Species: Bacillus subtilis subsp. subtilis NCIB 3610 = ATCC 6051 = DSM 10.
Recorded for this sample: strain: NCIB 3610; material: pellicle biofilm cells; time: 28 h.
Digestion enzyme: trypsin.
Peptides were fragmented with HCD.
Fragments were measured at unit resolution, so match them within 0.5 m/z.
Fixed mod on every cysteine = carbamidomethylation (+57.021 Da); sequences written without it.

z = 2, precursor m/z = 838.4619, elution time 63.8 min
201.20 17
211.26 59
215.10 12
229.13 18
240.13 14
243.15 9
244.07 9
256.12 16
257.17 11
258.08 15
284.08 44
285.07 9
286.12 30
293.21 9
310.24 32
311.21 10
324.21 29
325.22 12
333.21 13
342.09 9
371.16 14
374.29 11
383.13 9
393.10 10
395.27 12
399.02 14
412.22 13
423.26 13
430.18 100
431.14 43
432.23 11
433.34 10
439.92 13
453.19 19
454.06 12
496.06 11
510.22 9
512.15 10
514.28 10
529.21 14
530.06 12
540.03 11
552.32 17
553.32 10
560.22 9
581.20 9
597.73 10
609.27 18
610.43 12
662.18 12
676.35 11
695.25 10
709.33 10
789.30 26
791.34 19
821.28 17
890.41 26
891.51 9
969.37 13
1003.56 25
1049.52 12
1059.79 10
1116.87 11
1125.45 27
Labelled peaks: {"310.24": "b3+", "333.21": "y2+", "395.27": "a4+", "412.22": "y3-H2O+", "423.26": "b4+", "430.18": "y3+", "529.21": "y4+", "552.32": "b5+", "609.27": "b6+", "676.35": "y5+", "1049.52": "y8-H2O+"}
Peptide: VPIIEGVYEFVPWK
P(correct): 0.99
Runners-up: none close
Modifications: none
Error: +4.2 ppm
Matched intensity: 23%
Bonds covered: 8 of 13
Residues whose order the peaks leave open: V1-I3, V7-E9, W13-K14